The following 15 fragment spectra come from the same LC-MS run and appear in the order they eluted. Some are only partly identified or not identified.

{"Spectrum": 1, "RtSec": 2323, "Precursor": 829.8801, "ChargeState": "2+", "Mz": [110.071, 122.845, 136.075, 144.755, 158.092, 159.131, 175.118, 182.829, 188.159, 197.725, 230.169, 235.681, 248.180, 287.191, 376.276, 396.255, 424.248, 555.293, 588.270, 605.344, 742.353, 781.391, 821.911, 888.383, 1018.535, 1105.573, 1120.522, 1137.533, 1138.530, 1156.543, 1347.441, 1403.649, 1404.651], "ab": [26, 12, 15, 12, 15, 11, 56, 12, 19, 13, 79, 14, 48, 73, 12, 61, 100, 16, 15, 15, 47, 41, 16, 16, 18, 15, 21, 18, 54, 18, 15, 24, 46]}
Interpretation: [+229.1629]-GHPTQS[+79.9663]PGYSYR
Confidence: 70%
Other candidates: [+229.1629]-GHPT[+79.9663]QSPGYSYR [20%]
Observed mass: 1657.746 Da
Peak identities (first sequence): 110.071 imm. H, 136.075 imm. Y, 158.092 y1-NH3, 175.118 y1, 230.169 tag ion, 287.191 b1, 396.255 a2, 424.248 b2, 588.270 y4, 742.353 y6, 1137.533 y10-H3PO4

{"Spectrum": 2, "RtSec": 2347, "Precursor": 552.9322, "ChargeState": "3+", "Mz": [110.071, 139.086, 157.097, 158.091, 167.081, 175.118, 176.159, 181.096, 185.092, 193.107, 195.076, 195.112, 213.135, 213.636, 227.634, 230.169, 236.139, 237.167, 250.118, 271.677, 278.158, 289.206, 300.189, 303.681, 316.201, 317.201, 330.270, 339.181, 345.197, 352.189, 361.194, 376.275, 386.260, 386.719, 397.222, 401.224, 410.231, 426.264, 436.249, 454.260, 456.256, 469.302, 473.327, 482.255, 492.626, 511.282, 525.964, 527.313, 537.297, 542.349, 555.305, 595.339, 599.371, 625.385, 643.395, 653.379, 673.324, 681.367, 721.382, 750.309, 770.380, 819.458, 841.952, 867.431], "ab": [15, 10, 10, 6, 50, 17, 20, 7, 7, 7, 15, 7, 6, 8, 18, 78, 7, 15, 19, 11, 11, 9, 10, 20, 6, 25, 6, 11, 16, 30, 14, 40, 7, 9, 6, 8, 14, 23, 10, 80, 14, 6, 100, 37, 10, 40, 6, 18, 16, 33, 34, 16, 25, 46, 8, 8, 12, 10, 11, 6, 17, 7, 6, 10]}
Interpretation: [+229.1629]-SHTPS[+79.9663]PTS[+79.9663]PK[+229.1629]
Confidence: 98%
Formula: C60[13C]8H113N15[15N]2O26P2
Observed mass: 1655.775 Da
Peak identities: 110.071 imm. H, 227.634 b2^2, 230.169 tag ion, 237.167 y2^2, 271.677 y3-H3PO4^2, 278.158 b3^2, 289.206 a1, 317.201 b1, 361.194 b5-H3PO4^2, 376.275 y1, 426.264 a2, 436.249 b2-H2O, 454.260 b2, 473.327 y2, 527.313 a3, 537.297 b3-H2O, 542.349 y3-H3PO4, 555.305 b3, 643.395 y4-H3PO4, 721.382 b5-H3PO4

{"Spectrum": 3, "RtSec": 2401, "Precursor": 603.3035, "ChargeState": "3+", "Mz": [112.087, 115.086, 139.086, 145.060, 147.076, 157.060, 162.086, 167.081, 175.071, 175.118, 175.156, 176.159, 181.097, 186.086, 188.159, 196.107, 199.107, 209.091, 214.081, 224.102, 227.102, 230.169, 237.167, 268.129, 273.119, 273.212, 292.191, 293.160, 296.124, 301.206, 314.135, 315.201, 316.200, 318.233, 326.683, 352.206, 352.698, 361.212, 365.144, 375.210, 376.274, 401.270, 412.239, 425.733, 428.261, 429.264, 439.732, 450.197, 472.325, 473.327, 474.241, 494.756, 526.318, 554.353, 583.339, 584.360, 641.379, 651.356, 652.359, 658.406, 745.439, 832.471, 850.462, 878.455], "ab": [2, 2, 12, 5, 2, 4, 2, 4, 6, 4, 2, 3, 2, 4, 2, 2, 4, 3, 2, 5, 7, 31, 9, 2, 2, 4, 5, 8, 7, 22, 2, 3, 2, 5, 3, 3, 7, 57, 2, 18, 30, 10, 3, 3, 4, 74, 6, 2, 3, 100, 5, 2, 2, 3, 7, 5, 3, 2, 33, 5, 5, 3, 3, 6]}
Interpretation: [+229.1629]-AQPGS[+79.9663]PESSGQPK[+229.1629]
Confidence: 99%
Formula: C68[13C]8H125N18[15N]2O28P
Observed mass: 1806.889 Da
Peak identities: 145.060 internal SG, 147.076 internal SS-CO, 157.060 internal SS-H2O, 175.071 internal SS, 186.086 internal GQ, 199.107 internal PE-CO, 209.091 internal PE-H2O, 227.102 internal PE, 230.169 tag ion, 237.167 y2^2, 273.119 internal SGQ, 273.212 a1, 296.124 internal PES-H2O, 301.206 b1, 314.135 internal PES, 376.274 y1, 401.270 a2, 412.239 b2-NH3, 429.264 b2, 473.327 y2, 526.318 b3, 583.339 b4, 584.360 y3-NH3, 641.379 y4-NH3, 652.359 b5-H3PO4, 658.406 y4, 745.439 y5, 832.471 y6, 878.455 b7-H3PO4

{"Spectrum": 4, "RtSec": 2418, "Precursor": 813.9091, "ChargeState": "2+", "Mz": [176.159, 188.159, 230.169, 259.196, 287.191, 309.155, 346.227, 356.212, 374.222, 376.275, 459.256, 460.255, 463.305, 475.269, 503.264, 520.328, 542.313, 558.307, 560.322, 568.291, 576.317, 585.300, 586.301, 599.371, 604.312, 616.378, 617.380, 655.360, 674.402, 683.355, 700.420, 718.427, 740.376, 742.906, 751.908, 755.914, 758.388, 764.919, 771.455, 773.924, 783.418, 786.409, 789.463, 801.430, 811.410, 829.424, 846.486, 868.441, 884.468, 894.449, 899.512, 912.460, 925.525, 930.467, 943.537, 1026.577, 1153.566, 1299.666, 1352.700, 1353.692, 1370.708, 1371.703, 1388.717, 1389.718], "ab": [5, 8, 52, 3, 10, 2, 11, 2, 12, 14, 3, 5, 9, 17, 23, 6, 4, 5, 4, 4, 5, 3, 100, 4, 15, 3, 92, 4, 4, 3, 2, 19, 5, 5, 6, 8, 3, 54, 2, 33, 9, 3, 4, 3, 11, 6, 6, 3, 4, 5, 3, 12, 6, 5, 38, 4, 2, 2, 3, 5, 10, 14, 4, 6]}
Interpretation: [+229.1629]-GSET[+79.9663]PGATPGSK[+229.1629]
Confidence: 99%
Formula: C60[13C]8H114N15[15N]2O26P
Observed mass: 1625.804 Da
Peak identities: 230.169 tag ion, 259.196 a1, 287.191 b1, 346.227 a2, 356.212 b2-H2O, 374.222 b2, 376.275 y1, 463.305 y2, 475.269 a3, 503.264 b3, 520.328 y3, 586.301 b4-H3PO4, 599.371 y4-H2O, 617.380 y4, 683.355 b5-H3PO4, 700.420 y5-H2O, 718.427 y5, 740.376 b6-H3PO4, 764.919 prec-H3PO4^2, 771.455 y6-H2O, 789.463 y6, 811.410 b7-H3PO4, 846.486 y7, 912.460 b8-H3PO4, 925.525 y8-H2O, 943.537 y8, 1026.577 y9-H3PO4, 1153.566 b11-H3PO4

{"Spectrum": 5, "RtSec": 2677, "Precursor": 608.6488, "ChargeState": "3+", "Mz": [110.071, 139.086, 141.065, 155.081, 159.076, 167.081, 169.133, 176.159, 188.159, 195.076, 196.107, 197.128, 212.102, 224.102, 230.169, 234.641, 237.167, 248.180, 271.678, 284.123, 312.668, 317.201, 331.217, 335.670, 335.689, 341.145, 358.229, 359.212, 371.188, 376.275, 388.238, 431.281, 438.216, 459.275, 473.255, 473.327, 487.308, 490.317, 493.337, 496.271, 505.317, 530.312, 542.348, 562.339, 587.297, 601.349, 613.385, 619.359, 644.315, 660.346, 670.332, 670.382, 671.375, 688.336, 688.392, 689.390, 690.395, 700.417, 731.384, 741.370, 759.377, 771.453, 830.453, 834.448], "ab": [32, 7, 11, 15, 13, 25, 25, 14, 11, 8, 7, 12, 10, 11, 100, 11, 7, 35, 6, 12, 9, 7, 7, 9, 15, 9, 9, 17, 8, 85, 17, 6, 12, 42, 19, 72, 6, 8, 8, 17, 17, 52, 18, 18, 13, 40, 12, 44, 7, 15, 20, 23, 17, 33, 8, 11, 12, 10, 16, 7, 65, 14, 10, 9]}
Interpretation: [+229.1629]-QDGGTAPVASAS[+79.9663]PK[+229.1629]
Confidence: 99%
Formula: C69[13C]8H129N18[15N]2O28P
Observed mass: 1822.925 Da
Peak identities: 230.169 tag ion, 237.167 y2^2, 271.678 y3-H3PO4^2, 358.229 b1, 376.275 y1, 473.255 b2, 473.327 y2, 542.348 y3-H3PO4, 587.297 b4, 613.385 y4-H3PO4, 670.332 b5-H2O, 700.417 y5-H3PO4, 731.384 a6, 741.370 b6-H2O, 759.377 b6, 771.453 y6-H3PO4

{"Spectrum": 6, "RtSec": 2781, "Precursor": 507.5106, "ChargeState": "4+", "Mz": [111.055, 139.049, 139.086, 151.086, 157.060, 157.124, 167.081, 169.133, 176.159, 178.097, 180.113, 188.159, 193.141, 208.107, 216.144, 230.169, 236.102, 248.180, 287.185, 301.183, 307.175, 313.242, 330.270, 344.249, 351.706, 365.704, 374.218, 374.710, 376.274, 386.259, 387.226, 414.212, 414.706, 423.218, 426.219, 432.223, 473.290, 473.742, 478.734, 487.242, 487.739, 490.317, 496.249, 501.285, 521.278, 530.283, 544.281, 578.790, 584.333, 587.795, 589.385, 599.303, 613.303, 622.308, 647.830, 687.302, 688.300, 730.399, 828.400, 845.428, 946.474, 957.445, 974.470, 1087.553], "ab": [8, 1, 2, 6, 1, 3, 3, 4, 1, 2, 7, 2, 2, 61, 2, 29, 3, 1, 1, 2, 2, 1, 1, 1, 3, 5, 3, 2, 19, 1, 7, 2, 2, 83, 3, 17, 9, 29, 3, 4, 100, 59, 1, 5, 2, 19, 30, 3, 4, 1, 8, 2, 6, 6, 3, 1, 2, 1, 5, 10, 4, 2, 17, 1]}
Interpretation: [+229.1629]-RSQEDEISS[+79.9663]PVNK[+229.1629]
Confidence: 70%
Other candidates: [+229.1629]-RSQEDEIS[+79.9663]SPVNK[+229.1629] [30%]
Observed mass: 2026.013 Da
Peak identities (first sequence): 230.169 tag ion, 301.183 b3^2, 365.704 b4^2, 376.274 y1, 414.212 b5-H2O^2, 414.706 b5-NH3^2, 423.218 b5^2, 473.290 y2-NH3, 478.734 b6-H2O^2, 487.739 b6^2, 490.317 y2, 544.281 b7^2, 578.790 b8-H2O^2, 584.333 b3-NH3, 587.795 b8^2, 589.385 y3, 622.308 b9-H3PO4^2, 730.399 b4, 828.400 b5-NH3, 845.428 b5, 946.474 a6, 957.445 b6-NH3, 974.470 b6, 1087.553 b7

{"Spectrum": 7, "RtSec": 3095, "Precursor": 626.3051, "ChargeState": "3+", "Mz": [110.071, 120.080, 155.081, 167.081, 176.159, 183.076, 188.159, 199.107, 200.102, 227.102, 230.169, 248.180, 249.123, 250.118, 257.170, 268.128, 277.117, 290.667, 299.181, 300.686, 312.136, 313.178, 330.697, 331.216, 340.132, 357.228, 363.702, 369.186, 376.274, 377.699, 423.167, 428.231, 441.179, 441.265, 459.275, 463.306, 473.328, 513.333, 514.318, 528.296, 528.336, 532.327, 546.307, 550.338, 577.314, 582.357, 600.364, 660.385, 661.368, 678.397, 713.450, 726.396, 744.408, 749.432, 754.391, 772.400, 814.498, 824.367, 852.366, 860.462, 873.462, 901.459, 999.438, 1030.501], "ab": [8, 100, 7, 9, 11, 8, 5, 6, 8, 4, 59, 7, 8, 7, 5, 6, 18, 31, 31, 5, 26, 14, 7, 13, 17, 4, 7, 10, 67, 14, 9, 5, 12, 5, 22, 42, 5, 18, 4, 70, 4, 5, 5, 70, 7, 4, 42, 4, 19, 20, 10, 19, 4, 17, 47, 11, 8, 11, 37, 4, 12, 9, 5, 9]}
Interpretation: [+229.1629]-TQS[+79.9663]PEFEAQSSK[+229.1629]
Confidence: 99%
Formula: C72[13C]8H128N17[15N]2O30P
Observed mass: 1875.893 Da
Peak identities: 120.080 imm. F, 199.107 internal PE-CO, 200.102 internal AQ, 227.102 internal PE, 230.169 tag ion, 249.123 internal EF-CO, 277.117 internal EF, 330.697 y4-H2O^2, 331.216 b1, 376.274 y1, 441.265 b2-H2O, 459.275 b2, 463.306 y2, 528.296 b3-H3PO4, 532.327 y3-H2O, 550.338 y3, 660.385 y4-H2O, 661.368 y4-NH3, 678.397 y4, 749.432 y5, 754.391 b5-H3PO4, 824.367 a5, 852.366 b5, 860.462 y6-H2O, 901.459 b6-H3PO4, 999.438 b6, 1030.501 b7-H3PO4

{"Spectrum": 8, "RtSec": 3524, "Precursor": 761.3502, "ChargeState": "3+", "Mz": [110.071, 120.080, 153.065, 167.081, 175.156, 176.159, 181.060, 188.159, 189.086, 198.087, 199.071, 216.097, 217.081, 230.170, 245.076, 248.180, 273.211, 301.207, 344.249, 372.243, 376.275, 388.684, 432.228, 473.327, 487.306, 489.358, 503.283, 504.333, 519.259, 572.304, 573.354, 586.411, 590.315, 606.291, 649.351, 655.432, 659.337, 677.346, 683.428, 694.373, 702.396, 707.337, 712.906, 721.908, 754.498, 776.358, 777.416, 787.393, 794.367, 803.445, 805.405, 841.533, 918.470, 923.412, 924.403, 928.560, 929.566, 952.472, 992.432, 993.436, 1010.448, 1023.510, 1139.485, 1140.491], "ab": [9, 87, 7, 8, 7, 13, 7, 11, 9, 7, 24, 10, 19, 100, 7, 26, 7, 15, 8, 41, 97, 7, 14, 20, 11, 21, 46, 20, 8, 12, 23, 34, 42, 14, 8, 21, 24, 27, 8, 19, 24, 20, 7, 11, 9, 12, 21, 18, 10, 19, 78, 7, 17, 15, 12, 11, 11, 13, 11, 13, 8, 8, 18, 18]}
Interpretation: [+229.1629]-AAMSSQFANEDTES[+79.9663]QK[+229.1629]
Confidence: 95%
Formula: C86[13C]8H151N22[15N]2O37PS
Observed mass: 2281.029 Da
Peak identities: 120.080 imm. F, 189.086 internal DT-CO, 198.087 internal SQ-H2O, 199.071 internal DT-H2O, 216.097 internal SQ, 217.081 internal DT, 230.170 tag ion, 245.076 internal ED, 273.211 a1, 301.207 b1, 344.249 a2, 372.243 b2, 376.275 y1, 487.306 y2-NH3, 503.283 b3, 504.333 y2, 572.304 b4-H2O, 573.354 y3-H3PO4, 590.315 b4, 649.351 a5, 659.337 b5-H2O, 677.346 b5, 702.396 y4-H3PO4, 787.393 b6-H2O, 803.445 y5-H3PO4, 805.405 b6, 918.470 y6-H3PO4, 952.472 b7, 1023.510 b8

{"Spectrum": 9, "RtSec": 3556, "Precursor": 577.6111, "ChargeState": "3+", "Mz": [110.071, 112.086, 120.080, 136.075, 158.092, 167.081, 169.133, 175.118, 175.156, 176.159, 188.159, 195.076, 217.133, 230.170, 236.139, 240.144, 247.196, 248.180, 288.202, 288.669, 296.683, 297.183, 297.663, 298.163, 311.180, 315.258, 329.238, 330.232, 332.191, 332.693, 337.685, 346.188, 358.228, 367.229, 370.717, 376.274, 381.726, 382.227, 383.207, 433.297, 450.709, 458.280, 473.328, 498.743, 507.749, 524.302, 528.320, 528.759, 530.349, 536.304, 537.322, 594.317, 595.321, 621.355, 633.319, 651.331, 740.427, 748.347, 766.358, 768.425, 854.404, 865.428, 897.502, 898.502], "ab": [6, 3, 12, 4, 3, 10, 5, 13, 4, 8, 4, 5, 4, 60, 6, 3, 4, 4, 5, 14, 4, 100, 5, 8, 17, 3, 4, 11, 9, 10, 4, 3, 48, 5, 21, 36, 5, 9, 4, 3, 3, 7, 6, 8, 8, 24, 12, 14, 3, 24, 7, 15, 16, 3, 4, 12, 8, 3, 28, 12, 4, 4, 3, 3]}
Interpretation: [+229.1629]-QPS[+79.9663]PFVDDC[+57.0215]K[+229.1629]
Confidence: 99%
Formula: C67[13C]8H118N15[15N]2O25PS
Observed mass: 1729.811 Da
Peak identities: 120.080 imm. F, 230.170 tag ion, 330.232 a1, 358.228 b1, 376.274 y1, 524.302 b3-H3PO4, 536.304 y2, 621.355 b4-H3PO4, 633.319 y3-H2O, 651.331 y3, 748.347 y4-H2O, 766.358 y4, 768.425 b5-H3PO4, 865.428 y5

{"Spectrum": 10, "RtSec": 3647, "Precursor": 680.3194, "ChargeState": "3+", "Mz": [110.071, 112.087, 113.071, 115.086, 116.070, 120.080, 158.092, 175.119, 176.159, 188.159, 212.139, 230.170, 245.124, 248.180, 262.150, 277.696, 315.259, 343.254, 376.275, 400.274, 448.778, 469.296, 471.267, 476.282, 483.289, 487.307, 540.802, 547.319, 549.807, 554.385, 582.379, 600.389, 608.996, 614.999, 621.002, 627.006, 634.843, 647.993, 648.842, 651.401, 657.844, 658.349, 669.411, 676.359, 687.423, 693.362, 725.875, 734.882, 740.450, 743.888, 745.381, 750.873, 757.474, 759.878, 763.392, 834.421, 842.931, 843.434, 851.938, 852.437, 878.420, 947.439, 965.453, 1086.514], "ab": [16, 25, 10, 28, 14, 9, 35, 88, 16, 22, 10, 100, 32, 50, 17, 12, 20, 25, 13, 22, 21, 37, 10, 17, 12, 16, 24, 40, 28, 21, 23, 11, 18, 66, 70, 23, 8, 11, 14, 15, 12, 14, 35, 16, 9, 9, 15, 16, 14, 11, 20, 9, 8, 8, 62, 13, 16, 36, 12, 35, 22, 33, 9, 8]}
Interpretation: [+229.1629]-LGSLS[+79.9663]ARS[+79.9663]DSEATISR
Confidence: 90%
Other candidates: [+229.1629]-LGSLS[+79.9663]ARSDS[+79.9663]EATISR [5%]
Formula: C74[13C]4H138N23[15N]O35P2
Observed mass: 2037.936 Da
Peak identities (first sequence): 112.087 imm. R-NH3, 158.092 y1-NH3, 175.119 y1, 230.170 tag ion, 245.124 y2-NH3, 262.150 y2, 315.259 a1, 343.254 b1, 400.274 b2, 448.778 b7-H3PO4^2, 469.296 b3-H2O, 476.282 y4, 487.307 b3, 547.319 y5, 582.379 b4-H2O, 600.389 b4, 658.349 y6-H2O, 669.411 b5-H3PO4, 676.359 y6, 740.450 b6-H3PO4, 745.381 y7-H2O, 763.392 y7, 878.420 y8, 947.439 y9-H3PO4

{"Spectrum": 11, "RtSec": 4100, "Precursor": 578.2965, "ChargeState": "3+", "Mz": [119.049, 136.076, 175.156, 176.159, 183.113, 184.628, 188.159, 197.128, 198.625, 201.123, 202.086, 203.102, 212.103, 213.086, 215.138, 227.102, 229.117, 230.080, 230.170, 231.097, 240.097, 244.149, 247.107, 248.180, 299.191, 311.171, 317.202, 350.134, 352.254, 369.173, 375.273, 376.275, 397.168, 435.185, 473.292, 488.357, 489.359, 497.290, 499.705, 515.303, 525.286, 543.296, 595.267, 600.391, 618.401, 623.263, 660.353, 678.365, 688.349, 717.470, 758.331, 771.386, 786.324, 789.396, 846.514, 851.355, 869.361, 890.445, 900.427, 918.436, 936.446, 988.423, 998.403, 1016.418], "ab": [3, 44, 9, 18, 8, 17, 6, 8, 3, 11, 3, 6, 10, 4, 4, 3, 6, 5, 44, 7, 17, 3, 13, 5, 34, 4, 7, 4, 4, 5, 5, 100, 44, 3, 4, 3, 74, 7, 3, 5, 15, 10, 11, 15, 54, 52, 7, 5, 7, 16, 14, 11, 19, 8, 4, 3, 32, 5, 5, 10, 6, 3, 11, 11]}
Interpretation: [+229.1629]-S[+79.9663]PEYTEVELK[+229.1629]
Confidence: 99%
Formula: C69[13C]8H124N13[15N]2O27P
Observed mass: 1731.868 Da
Peak identities: 136.076 imm. Y, 201.123 internal EV-CO, 203.102 internal TE-CO, 213.086 internal TE-H2O, 227.102 internal PE, 229.117 internal EV, 230.170 tag ion, 231.097 internal TE, 369.173 a1, 376.275 y1, 397.168 b1, 489.359 y2, 525.286 b3-H3PO4, 595.267 a3, 600.391 y3-H2O, 618.401 y3, 623.263 b3, 660.353 y9-NH3^2, 688.349 b4-H3PO4, 717.470 y4, 758.331 a4, 786.324 b4, 789.396 b5-H3PO4, 846.514 y5, 869.361 b5-H2O, 918.436 b6-H3PO4, 988.423 a6, 998.403 b6-H2O, 1016.418 b6

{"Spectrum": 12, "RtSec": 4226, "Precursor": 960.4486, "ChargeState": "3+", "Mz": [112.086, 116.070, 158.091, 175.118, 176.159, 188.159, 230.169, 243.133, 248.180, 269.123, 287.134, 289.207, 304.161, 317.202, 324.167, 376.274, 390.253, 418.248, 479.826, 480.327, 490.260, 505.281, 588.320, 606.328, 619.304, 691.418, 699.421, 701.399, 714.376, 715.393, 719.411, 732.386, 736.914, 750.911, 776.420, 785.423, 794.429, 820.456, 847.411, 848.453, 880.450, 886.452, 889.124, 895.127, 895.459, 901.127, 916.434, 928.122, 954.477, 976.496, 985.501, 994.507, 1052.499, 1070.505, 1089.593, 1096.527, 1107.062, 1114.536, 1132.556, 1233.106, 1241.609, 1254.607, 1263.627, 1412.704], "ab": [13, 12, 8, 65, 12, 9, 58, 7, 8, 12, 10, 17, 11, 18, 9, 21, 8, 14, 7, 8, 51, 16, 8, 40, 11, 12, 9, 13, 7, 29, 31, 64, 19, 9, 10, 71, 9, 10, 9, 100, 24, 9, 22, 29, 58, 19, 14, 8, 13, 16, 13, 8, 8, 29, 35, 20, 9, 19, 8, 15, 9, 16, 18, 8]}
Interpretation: [+229.1629]-STSTLEIQPSRAS[+79.9663]PTS[+79.9663]DIESVER
Confidence: 90%
Other candidates: [+229.1629]-STSTLEIQPSRAS[+79.9663]PT[+79.9663]SDIESVER [10%]
Formula: C110[13C]4H194N31[15N]O50P2
Observed mass: 2878.324 Da
Peak identities (first sequence): 112.086 imm. R-NH3, 158.091 y1-NH3, 175.118 y1, 230.169 tag ion, 243.133 internal LE, 287.134 y2-NH3, 289.207 a1, 304.161 y2, 317.202 b1, 390.253 a2, 418.248 b2, 490.260 y4, 505.281 b3, 588.320 b4-H2O, 606.328 b4, 619.304 y5, 691.418 a5, 701.399 b5-H2O, 714.376 y6-H2O, 715.393 b11^2, 719.411 b5, 732.386 y6, 750.911 b12^2, 785.423 b13-H3PO4^2, 820.456 a6, 847.411 y7, 848.453 b6, 916.434 y8-H3PO4, 1089.593 b8, 1114.536 y10-H3PO4

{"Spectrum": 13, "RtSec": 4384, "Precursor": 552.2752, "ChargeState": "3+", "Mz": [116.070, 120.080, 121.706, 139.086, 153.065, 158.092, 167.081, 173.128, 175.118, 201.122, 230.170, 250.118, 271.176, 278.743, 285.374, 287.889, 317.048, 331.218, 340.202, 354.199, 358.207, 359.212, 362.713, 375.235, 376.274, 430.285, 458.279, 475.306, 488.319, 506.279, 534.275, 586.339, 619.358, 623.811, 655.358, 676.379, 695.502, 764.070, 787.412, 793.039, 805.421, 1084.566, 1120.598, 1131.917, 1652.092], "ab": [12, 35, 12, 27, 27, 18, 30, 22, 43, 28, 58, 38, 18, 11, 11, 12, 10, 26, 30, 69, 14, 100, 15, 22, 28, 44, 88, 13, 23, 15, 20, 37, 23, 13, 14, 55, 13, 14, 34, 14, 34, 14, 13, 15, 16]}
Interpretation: [+229.1629]-EVQS[+79.9663]PEGMISLR
Confidence: 99%
Formula: C64[13C]4H117N17[15N]O25PS
Observed mass: 1653.804 Da
Peak identities: 158.092 y1-NH3, 173.128 internal IS-CO, 175.118 y1, 201.122 internal IS, 230.170 tag ion, 271.176 y2-NH3, 331.218 a1, 358.207 y3-NH3, 359.212 b1, 375.235 y3, 430.285 a2, 458.279 b2, 488.319 y4, 586.339 b3, 619.358 y5, 655.358 b4-H3PO4, 676.379 y6, 787.412 y7-H2O, 805.421 y7

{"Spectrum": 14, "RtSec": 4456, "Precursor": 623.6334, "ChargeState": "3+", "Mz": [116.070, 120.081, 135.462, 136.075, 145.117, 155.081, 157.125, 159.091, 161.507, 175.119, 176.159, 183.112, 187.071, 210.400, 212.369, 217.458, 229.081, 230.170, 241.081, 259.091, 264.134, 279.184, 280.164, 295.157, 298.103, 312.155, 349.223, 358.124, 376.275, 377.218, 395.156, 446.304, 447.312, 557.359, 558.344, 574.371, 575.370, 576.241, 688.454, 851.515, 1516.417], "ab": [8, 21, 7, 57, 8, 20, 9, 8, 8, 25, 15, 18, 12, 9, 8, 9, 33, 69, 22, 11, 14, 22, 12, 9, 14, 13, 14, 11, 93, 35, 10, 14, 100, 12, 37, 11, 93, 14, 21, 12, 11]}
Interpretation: [+42.0106]-GEEGPPS[+79.9663]LEYIQAK[+229.1629]
Confidence: 98%
Formula: C77[13C]4H127N17[15N]O30P
Observed mass: 1867.878 Da
Peak identities: 136.075 imm. Y, 155.081 internal GP, 187.071 internal EG, 229.081 b2, 230.170 tag ion, 241.081 internal EE-H2O, 259.091 internal EE, 358.124 b3, 376.275 y1, 447.312 y2, 557.359 y3-H2O, 558.344 y3-NH3, 575.370 y3, 688.454 y4, 851.515 y5

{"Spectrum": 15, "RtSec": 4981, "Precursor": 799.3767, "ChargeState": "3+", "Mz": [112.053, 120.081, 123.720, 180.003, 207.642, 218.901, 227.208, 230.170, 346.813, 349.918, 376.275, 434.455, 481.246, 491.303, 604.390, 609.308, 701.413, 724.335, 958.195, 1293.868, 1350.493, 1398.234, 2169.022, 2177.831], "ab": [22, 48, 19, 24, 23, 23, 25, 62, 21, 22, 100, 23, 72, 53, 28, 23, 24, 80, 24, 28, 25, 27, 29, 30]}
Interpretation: [+229.1629]-DTYDTS[+79.9663]IDSLEENLDK[+229.1629]
Confidence: 45%
Other candidates: [+229.1629]-DTYDT[+79.9663]SIDSLEENLDK[+229.1629] [25%]; [+229.1629]-DTYDTSIDS[+79.9663]LEENLDK[+229.1629] [20%]
Observed mass: 2395.108 Da
Peak identities (first sequence): 230.170 tag ion, 376.275 y1, 491.303 y2, 604.390 y3, 609.308 b3, 724.335 b4

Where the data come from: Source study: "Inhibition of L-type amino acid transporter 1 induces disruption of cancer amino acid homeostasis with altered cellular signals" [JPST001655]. Biological source: Homo sapiens. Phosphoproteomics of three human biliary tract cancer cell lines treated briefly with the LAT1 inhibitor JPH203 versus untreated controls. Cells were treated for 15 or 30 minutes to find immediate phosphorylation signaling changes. Sample conditions: material: biliary tract cancer cells; strain: KKU-055; time: 30 min; extract: Fe(III)-IMAC phosphopeptide enrichment. Digestion: trypsin. Spectra from Q Exactive.